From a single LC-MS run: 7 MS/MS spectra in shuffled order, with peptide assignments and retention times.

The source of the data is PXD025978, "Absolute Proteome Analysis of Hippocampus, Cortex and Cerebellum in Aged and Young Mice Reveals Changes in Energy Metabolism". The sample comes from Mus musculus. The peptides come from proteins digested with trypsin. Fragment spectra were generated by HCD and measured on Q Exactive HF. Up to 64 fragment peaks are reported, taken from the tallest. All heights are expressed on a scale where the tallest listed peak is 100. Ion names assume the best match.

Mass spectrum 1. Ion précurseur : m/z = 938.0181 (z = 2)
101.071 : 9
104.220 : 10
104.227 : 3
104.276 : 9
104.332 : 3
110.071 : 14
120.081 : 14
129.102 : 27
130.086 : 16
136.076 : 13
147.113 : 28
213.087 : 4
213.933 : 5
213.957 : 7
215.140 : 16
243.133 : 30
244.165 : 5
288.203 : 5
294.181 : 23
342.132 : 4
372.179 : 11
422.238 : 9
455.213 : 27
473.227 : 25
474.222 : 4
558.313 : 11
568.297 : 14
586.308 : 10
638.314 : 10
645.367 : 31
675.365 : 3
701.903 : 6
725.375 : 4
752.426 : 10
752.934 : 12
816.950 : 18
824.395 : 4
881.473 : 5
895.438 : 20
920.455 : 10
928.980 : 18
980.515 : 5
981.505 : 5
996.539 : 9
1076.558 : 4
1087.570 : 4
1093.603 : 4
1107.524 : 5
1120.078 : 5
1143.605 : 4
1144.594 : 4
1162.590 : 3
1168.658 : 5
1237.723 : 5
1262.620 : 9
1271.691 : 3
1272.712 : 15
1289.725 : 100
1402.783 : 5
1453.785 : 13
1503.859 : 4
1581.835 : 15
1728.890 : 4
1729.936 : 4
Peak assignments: y1 147.113 | y2 294.181 | y3 422.238 | y5 638.314 | y8 980.515 | y9 1093.603 | y11 1289.725 | y11++ 645.367 | y12 1402.783 | y12++ 701.903 | y13 1503.859 | y13++ 752.426 | y14++ 816.950 | y15++ 881.473 | b2 243.133 | b3 372.179 | b4 473.227 | b5 586.308 | b11 1237.723 | b13 1453.785 | b14 1581.835 | b15 1728.890 | y1-H2O 129.102 | y1-NH3 130.086 | y9-NH3 1076.558 | y11-H2O 1271.691 | y11-NH3 1272.712 | b4-H2O 455.213 | b5-H2O 568.297 | a2 215.140 | a5 558.313 | imm(Q) 101.071 | imm(F) 120.081 | y13++ 13C 752.934
Shortlist:
  LEETLPVIRSVSEQFK, secure
Eluted at 86.9 min

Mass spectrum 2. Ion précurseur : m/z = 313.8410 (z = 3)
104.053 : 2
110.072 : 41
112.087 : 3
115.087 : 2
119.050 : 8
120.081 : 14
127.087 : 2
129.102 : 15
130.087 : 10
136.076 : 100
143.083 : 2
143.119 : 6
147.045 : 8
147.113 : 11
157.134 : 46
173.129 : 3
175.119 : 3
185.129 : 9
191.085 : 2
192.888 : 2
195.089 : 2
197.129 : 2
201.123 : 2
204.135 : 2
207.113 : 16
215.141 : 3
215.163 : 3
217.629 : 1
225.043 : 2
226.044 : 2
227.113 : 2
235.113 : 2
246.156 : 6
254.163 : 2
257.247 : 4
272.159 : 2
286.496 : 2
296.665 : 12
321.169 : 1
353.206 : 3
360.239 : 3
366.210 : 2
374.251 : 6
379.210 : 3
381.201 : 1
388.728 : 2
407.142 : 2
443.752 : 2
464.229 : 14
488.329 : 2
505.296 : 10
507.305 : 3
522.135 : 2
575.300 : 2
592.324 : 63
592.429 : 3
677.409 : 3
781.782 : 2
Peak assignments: y1 147.113 | y3 374.251 | y4 505.296 | y5 592.324 | y5++ 296.665 | y6++ 353.206 | y7++ 388.728 | y1-H2O 129.102 | y1-NH3 130.087 | y5-NH3 575.300 | a2 207.113 | internal AI-CO 157.134 | internal IS-CO 173.129 | internal AI 185.129 | internal IS 201.123 | internal AIS 272.159 | imm(M) 104.053 | imm(R-NH3) 112.087 | imm(Y) 136.076
Shortlist:
  YAISMARK, secure
Eluted at 31.0 min

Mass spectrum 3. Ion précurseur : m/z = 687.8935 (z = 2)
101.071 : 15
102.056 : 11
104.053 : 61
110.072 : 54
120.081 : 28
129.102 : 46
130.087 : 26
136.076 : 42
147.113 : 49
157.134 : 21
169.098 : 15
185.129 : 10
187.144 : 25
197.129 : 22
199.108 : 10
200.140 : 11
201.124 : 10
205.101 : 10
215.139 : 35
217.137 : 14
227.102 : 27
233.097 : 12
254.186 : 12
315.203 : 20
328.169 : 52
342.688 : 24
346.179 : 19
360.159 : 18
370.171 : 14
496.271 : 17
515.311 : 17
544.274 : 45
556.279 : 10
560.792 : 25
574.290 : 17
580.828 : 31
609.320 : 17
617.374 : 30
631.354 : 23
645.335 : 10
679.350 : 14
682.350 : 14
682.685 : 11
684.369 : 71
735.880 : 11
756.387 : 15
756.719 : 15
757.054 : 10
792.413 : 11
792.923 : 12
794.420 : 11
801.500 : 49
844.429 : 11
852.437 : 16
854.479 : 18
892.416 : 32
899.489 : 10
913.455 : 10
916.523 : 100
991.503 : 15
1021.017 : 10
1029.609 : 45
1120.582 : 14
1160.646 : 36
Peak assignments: y1 147.113 | y5 617.374 | y7 801.500 | y8 916.523 | y9 1029.609 | y9++ 515.311 | y10 1160.646 | y10++ 580.828 | y11++ 631.354 | b2 215.139 | b3 346.179 | b5 574.290 | y1-H2O 129.102 | y1-NH3 130.087 | y8-NH3 899.489 | b2-H2O 197.129 | b3-H2O 328.169 | b5-H2O 556.279 | a2 187.144 | internal IA-CO 157.134 | internal IA 185.129 | internal TM-CO 205.101 | internal TM 233.097 | internal MLD 360.159 | imm(M) 104.053
Shortlist:
  LTMLDIASNRIK, secure
Eluted at 74.3 min

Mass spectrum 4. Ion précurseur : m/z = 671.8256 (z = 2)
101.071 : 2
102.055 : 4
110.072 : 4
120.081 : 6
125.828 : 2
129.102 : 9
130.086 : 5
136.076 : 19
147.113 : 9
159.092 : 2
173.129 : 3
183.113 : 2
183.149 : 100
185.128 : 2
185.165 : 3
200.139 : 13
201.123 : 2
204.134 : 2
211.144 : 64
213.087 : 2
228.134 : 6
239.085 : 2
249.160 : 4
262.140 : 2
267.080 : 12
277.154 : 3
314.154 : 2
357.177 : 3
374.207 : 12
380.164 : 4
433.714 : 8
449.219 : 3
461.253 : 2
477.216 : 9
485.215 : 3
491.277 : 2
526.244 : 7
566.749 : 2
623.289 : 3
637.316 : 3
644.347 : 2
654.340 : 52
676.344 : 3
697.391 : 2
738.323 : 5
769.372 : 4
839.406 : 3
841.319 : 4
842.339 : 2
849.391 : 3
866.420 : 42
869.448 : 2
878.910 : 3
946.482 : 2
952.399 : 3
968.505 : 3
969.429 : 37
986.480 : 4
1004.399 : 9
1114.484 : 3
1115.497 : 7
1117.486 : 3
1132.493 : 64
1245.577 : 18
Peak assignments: y1 147.113 | y3 461.253 | y5 676.344 | y6 839.406 | y7 986.480 | b2 228.134 | b3 357.177 | y1-H2O 129.102 | y1-NH3 130.086 | a2 200.139 | imm(Q) 101.071 | imm(E) 102.055 | imm(F) 120.081 | imm(Y) 136.076 | imm(W) 159.092
Shortlist:
  NLEFYSQWQK, secure
Eluted at 73.4 min

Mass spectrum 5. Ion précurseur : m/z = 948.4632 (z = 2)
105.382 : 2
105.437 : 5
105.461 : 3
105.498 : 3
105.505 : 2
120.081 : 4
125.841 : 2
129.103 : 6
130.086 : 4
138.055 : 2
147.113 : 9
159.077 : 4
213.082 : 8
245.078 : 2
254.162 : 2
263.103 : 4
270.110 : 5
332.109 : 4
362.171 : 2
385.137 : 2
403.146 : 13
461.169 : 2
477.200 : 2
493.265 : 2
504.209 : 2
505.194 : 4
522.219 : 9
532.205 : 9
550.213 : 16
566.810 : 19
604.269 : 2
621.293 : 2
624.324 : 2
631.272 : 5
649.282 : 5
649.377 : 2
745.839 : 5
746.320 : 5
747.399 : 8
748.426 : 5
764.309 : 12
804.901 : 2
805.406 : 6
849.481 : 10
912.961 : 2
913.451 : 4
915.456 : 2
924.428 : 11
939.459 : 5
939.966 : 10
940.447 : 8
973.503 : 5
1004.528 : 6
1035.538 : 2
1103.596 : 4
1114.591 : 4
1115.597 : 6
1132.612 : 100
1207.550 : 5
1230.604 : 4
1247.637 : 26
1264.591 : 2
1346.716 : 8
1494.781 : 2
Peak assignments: y1 147.113 | y5 493.265 | y7 748.426 | y8 849.481 | y10 1132.612 | y10++ 566.810 | y11 1247.637 | y11++ 624.324 | y12 1346.716 | y13++ 747.399 | y14++ 804.901 | b2 159.077 | b4 403.146 | b5 550.213 | b6 649.282 | b7 764.309 | y1-H2O 129.103 | y1-NH3 130.086 | y10-H2O 1114.591 | y10-NH3 1115.597 | y11-NH3 1230.604 | b3-H2O 270.110 | b4-H2O 385.137 | b5-H2O 532.205 | b6-H2O 631.272 | a5 522.219 | a6 621.293 | p-H2O++ 939.459 | internal ED 245.078 | internal DF 263.103 | internal SED 332.109 | internal DFV 362.171 | internal DFVD 477.200 | imm(F) 120.081 | p-H2O++ 13C 939.966
Shortlist:
  ASEDFVDPWTVRTSSAK, secure
Eluted at 70.0 min

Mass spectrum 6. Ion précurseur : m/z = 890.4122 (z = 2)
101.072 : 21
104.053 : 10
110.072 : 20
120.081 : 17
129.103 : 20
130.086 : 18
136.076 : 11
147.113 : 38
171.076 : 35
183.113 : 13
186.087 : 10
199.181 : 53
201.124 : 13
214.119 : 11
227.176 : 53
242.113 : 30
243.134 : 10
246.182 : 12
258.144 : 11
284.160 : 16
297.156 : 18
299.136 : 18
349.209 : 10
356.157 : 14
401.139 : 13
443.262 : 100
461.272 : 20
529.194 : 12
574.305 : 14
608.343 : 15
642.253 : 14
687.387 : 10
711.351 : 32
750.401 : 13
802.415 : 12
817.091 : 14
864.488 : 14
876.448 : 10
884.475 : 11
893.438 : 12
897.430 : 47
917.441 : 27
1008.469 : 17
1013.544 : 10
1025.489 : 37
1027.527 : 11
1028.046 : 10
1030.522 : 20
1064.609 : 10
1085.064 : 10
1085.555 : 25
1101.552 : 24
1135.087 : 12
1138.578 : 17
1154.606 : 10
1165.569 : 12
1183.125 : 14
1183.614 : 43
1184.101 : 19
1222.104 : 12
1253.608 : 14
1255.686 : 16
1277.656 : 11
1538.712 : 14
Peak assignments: y1 147.113 | y2 246.182 | y4 461.272 | y5 608.343 | y6 711.351 | y7 897.430 | y8 1025.489 | y9 1138.578 | y10 1253.608 | y14 1538.712 | b2 171.076 | b3 242.113 | b4 299.136 | b5 356.157 | b8 642.253 | y1-H2O 129.103 | y1-NH3 130.086 | y4-H2O 443.262 | y8-NH3 1008.469 | a3 214.119 | internal GAG 186.087 | imm(Q) 101.072 | imm(F) 120.081
Shortlist:
  (+42.01)-AGAGGGNDIQWCFSQVK, secure
Probable co-eluting peptide: LLIEMEQRLEQGQAIDDLMPAQK [z=3] - b2 227.176 | y5 574.305 | y6 687.387 | y7 802.415 | y8 917.441 | b8 1013.544 | y9 1030.522
Eluted at 102.5 min

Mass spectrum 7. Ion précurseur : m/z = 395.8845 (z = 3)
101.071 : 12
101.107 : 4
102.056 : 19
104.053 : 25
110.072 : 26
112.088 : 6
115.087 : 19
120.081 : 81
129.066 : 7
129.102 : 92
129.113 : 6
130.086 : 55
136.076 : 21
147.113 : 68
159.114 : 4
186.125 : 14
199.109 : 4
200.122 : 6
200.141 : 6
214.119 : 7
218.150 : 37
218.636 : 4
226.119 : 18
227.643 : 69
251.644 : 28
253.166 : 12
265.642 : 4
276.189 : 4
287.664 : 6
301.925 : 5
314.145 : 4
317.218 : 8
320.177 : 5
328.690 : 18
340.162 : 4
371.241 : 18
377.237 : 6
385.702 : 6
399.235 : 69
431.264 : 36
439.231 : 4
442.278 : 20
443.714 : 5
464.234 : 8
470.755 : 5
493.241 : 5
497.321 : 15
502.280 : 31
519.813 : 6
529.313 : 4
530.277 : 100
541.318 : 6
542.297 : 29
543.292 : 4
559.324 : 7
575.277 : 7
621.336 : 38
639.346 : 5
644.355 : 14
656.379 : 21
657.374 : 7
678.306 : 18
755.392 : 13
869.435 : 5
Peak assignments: y1 147.113 | y2 218.150 | y3 317.218 | y3++ 159.114 | y4 431.264 | y5 559.324 | y6 656.379 | y6++ 328.690 | b3 399.235 | b3++ 200.122 | b4 530.277 | b4++ 265.642 | b6 755.392 | b7 869.435 | y1-H2O 129.102 | y1-NH3 130.086 | y2-H2O 200.141 | y5-NH3 542.297 | y6-NH3 639.346 | y6-NH3++ 320.177 | y7-NH3++ 385.702 | b2-NH3 253.166 | a3 371.241 | a4 502.280 | internal NV-CO 186.125 | internal NV 214.119 | internal PQ 226.119 | internal PQN 340.162 | internal PQNV 439.231 | imm(Q) 101.071 | imm(K) 101.107 | imm(E) 102.056 | imm(M) 104.053 | imm(R-NH3) 112.088 | imm(R) 129.113
Shortlist:
  IREMPQNVAK, secure
Eluted at 27.6 min